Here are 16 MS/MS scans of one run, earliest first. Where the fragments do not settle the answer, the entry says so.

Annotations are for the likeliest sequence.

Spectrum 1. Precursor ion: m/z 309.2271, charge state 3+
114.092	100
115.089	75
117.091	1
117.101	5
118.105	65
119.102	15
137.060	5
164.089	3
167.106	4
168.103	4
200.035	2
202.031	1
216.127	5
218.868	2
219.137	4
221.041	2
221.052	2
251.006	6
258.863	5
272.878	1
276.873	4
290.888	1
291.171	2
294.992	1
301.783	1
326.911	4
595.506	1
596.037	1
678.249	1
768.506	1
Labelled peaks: no assignments
Peptide call: no reliable match

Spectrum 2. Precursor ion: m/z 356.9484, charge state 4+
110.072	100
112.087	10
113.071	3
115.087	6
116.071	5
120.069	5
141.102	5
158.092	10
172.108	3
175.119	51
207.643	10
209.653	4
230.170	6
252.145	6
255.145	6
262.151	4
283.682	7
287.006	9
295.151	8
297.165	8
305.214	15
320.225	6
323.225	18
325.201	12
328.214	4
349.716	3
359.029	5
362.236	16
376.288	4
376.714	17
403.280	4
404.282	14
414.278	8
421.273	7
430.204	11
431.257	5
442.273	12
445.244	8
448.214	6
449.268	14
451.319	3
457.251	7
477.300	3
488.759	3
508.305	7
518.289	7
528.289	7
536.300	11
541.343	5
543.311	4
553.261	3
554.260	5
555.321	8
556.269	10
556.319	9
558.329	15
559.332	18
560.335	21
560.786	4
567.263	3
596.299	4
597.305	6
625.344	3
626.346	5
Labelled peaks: no assignments
Peptide call: unknown

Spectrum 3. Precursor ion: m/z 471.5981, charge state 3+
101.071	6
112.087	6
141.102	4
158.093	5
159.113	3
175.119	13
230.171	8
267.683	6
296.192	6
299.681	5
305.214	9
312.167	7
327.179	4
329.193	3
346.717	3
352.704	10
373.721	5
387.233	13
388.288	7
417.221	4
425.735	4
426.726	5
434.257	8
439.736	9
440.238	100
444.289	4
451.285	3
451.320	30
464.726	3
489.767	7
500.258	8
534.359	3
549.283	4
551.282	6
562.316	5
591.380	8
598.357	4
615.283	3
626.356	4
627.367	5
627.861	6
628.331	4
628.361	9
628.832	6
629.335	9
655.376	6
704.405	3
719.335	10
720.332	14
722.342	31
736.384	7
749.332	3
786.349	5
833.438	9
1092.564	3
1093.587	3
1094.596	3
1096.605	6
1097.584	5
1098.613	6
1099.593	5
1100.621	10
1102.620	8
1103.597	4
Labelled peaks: imm Q = 101.071 | imm R-NH3 = 112.087 | y(1)-NH3 = 158.093 | y(1) = 175.119 | whole tag = 305.214 | y(7)-NH3 2+ = 417.221 | y(7) 2+ = 425.735 | b(1) = 434.257 | y(8) 2+ = 489.767 | y(4) = 500.258 | b(2) = 562.316 | y(6)-NH3 = 736.384 | y(7)-NH3 = 833.438
Peptide call: [TMTpro]-EQPPRPNNR picked at isotope +1
Reliability: very low, 35%
Next best: [TMTpro]-TGHGTGM[Oxidation]K[TMTpro] - very low, 10%
The evidence is split between these peptides.

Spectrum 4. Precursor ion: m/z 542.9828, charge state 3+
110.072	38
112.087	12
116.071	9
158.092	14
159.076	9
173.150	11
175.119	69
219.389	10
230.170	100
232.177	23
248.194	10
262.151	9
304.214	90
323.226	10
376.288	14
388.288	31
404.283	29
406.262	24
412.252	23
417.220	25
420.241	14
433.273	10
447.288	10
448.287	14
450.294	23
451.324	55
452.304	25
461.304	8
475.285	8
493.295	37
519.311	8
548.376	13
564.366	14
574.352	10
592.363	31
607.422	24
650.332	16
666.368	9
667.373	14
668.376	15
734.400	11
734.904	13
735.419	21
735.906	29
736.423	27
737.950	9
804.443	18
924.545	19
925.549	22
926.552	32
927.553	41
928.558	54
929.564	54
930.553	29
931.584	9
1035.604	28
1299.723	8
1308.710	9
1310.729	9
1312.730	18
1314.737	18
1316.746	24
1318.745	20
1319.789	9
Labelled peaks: imm R-NH3 = 112.087 | y(1)-NH3 = 158.092 | y(1) = 175.119 | y(2) 2+ = 304.214 | b(1) = 406.262 | y(4) 2+ = 412.252 | b(2)-H2O = 475.285 | b(2) = 493.295 | a(3) = 564.366 | b(3)-H2O = 574.352 | b(3) = 592.363 | y(2) = 607.422 | b(5) = 804.443
Peptide call: [TMTpro]-TSVPDTDK[TMTpro]R
Reliability: high, 85%
Calculated mass: 1625.9234 Da
Residues the ladder does not order: P4-D5, T6-D7

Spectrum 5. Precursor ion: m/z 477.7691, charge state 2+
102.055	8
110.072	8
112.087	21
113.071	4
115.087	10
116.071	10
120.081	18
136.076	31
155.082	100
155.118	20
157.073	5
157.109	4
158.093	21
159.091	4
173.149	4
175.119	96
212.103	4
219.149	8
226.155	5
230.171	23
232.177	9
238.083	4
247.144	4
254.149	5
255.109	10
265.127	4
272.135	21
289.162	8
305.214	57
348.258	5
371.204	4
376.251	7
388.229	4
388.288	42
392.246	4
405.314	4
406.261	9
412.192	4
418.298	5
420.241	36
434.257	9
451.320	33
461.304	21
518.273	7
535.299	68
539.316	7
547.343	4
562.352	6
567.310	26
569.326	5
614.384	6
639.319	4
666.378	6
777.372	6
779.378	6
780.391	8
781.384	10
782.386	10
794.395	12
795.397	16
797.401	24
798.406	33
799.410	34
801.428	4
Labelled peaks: no assignments
Peptide call: no confident match

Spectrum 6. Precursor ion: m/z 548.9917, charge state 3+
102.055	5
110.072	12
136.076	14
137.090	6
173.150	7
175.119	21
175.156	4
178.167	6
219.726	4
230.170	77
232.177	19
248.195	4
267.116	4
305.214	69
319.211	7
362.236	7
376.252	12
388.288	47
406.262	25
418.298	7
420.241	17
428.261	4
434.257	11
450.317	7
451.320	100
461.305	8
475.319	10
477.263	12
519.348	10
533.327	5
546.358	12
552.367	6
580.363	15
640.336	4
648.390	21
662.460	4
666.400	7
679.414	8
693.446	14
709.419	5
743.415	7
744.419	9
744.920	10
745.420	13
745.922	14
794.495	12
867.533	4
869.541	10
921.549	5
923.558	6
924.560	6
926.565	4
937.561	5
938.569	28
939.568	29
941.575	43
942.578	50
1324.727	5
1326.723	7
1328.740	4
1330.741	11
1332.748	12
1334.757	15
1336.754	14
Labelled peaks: imm E = 102.055 | imm Y = 136.076 | y(1) = 175.119 | whole tag = 305.214 | b(1) = 376.252 | b(2) = 475.319 | b(3) = 546.358 | b(4) = 709.419
Peptide call: [TMTpro]-AVAYEEAK[TMTpro]R
Reliability: moderate, 65%

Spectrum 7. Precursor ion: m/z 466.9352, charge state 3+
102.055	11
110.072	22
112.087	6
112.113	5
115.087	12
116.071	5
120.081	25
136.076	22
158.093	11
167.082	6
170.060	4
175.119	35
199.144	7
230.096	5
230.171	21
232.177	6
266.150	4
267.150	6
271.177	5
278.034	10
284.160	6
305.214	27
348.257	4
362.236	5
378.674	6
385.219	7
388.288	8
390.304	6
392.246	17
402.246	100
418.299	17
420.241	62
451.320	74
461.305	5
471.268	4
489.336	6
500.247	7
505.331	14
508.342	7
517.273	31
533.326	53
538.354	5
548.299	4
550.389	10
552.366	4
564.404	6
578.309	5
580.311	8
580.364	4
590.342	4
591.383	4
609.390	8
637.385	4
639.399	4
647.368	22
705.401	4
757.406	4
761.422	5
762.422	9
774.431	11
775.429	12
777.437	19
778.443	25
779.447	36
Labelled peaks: whole tag = 305.214 | a(1) = 392.246 | b(1) = 420.241 | y(1) = 451.320 | a(2) = 505.331 | b(2) = 533.326 | y(2) = 552.366 | y(3)-H2O = 591.383 | y(3) = 609.390
Peptide call: [TMTpro]-DIPC[Carbamidomethyl]GTK[TMTpro]
Reliability: high, 85%
Calculated mass: 1397.7834 Da
Residues the ladder does not order: P3-C4

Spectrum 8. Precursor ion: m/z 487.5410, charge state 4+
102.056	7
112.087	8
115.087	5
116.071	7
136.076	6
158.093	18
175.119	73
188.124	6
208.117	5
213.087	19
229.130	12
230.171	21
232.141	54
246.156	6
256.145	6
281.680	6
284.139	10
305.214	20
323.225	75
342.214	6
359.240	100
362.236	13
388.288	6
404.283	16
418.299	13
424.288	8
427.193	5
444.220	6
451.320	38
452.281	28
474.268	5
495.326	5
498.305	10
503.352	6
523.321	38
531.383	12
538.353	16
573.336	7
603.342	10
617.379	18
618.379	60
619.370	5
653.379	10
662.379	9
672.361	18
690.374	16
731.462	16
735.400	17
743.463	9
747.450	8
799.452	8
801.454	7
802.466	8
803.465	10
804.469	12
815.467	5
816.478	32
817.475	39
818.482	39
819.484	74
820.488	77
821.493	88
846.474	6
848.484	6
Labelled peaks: no assignments
Peptide call: no confident match

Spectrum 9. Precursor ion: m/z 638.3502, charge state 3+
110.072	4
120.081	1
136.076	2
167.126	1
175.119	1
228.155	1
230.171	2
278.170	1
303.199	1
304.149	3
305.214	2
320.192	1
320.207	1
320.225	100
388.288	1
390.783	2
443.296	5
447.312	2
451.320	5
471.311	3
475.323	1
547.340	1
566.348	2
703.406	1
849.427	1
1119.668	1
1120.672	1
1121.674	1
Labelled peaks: imm H = 110.072 | imm F = 120.081 | whole tag = 305.214 | y(1) = 451.320 | y(2) = 566.348 | y(3) = 703.406 | b(6) = 849.427
Peptide call: [TMTpro]-DAVDGSITFHDK[TMTpro]
Reliability: moderate, 75%

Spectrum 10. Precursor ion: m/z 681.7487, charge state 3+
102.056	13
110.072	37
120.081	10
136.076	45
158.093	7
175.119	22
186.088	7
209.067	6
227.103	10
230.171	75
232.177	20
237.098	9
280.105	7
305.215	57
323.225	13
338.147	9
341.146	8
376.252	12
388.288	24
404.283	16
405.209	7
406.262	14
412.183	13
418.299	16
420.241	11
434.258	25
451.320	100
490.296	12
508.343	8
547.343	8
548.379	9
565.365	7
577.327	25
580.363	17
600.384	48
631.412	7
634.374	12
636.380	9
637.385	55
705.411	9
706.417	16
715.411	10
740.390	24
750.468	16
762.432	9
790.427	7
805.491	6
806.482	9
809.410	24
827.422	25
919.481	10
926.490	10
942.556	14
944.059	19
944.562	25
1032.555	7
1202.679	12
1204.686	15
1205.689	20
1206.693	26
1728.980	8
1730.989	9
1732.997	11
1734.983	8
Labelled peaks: imm E = 102.056 | whole tag = 305.215 | a(1) = 406.262 | b(1) = 434.258 | y(1) = 451.320 | b(2) = 547.343 | a(4) = 762.432 | b(4) = 790.427 | y(8) 2+ = 805.491 | b(6) = 1032.555
Peptide call: [TMTpro]-ELNEELQK[TMTpro]K[TMTpro]
Reliability: high, 85%
Calculated mass: 2042.2193 Da
Residues the ladder does not order: N3-E4, E5-L6, Q7-K8

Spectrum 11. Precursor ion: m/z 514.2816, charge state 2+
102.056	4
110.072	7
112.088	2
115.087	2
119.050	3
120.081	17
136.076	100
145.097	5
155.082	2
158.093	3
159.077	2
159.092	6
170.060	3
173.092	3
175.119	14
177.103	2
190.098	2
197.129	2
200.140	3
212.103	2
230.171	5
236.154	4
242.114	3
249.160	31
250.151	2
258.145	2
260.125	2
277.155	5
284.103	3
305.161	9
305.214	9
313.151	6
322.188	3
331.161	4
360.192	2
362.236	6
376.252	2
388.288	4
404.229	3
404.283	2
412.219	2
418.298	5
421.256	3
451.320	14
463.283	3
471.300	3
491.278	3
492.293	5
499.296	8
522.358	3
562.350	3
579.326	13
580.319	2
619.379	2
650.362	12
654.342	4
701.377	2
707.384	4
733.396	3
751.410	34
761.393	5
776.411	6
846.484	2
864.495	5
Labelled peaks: no assignments
Peptide call: none found

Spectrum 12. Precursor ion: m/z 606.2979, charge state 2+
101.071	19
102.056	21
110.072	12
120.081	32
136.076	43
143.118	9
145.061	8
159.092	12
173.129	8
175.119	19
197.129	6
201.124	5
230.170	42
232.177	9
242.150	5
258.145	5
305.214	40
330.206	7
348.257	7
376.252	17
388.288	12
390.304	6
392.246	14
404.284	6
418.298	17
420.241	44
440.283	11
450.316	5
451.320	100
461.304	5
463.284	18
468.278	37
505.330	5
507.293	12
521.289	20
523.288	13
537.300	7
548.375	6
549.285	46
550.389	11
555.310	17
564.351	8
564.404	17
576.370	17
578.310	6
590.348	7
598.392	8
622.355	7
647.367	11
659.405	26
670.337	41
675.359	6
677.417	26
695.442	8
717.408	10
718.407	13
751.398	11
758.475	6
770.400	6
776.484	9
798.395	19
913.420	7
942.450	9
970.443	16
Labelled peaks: no assignments
Peptide call: no reliable match

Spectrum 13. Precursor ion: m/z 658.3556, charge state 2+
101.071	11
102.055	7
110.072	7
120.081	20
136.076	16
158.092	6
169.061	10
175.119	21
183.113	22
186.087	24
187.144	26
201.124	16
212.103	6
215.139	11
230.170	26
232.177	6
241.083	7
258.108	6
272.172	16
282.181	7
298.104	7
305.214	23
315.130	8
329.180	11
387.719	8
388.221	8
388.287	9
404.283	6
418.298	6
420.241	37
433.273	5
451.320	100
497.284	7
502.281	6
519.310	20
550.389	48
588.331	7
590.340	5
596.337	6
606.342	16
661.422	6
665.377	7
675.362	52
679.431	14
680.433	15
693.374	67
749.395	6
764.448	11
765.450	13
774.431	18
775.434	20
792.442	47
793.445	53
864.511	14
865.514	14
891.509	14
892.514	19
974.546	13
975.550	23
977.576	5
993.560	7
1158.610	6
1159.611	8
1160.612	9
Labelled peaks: no assignments
Peptide call: unassigned

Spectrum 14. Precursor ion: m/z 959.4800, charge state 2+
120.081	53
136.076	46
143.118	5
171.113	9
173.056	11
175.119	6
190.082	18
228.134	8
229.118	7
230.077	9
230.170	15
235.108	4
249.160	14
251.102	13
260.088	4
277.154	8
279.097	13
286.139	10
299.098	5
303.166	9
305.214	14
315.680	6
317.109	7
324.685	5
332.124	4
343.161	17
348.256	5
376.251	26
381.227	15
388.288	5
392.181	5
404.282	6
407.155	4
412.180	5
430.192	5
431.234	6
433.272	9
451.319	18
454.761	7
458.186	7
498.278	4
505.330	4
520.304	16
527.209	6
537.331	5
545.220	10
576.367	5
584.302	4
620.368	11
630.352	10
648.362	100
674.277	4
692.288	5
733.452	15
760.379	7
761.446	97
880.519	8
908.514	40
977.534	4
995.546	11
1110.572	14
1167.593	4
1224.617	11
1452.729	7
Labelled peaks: no assignments
Peptide call: unknown

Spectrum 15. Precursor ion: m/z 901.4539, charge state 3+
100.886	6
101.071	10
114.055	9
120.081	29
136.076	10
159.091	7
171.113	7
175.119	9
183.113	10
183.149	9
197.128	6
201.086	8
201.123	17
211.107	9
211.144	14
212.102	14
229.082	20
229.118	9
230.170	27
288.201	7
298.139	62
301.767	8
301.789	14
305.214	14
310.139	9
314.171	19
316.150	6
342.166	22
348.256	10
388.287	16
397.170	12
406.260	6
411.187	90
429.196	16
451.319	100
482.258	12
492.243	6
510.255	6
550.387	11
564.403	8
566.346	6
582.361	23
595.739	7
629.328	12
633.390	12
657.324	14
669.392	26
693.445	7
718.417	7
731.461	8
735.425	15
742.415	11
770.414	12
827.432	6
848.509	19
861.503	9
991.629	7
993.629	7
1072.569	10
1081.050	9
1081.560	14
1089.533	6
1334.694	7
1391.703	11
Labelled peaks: imm Q = 101.071 | b(1) = 114.055 | imm F = 120.081 | int(LG) = 171.113 | int(LS-H2O) = 183.113 | int(LP-CO) = 183.149 | a(2) = 201.086 | int(LS) = 201.123 | int(LP) = 211.144 | b(2) = 229.082 | int(DL) = 229.118 | int(DLS-H2O) = 298.139 | whole tag = 305.214 | int(PPD) = 310.139 | a(3) = 314.171 | int(DLS) = 316.150 | b(3) = 342.166 | int(PPDS) = 397.170 | b(4)-H2O = 411.187 | b(4) = 429.196 | y(1) = 451.319 | int(PPDSL) = 510.255 | y(2) = 582.361 | int(PPDSLF) = 657.324 | y(3) = 669.392 | y(7) = 1072.569 | y(17) 2+ = 1081.050 | y(17) 2+ 13C = 1081.560
Peptide call: [Acetyl]-ADLSLPPDSLFLGFDSSTQSMK[TMTpro]
Reliability: high, 90%
Calculated mass: 2701.3481 Da
Residues the ladder does not order: P6-D15, S16-Q19

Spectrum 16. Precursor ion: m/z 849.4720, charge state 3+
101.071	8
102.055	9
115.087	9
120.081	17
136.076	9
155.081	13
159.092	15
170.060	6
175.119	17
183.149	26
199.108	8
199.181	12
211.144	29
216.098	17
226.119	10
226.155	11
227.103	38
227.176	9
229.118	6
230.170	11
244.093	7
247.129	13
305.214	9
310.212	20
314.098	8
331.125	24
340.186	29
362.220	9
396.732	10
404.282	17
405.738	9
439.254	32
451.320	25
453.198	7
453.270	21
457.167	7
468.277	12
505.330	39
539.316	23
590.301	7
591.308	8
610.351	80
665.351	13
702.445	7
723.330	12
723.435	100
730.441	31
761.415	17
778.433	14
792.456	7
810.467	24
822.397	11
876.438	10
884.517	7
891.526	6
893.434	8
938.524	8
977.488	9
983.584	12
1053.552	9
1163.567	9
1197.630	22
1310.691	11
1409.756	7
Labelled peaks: no assignments
Peptide call: none found

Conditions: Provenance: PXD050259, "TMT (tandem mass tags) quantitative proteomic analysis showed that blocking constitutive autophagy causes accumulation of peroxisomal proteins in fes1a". Taxonomy: Arabidopsis thaliana. Sample details: material: seedlings; medium: MS solid medium. The peptides come from proteins digested with trypsin. Mass spectrometer: Q Exactive HF. Fragmentation method: HCD.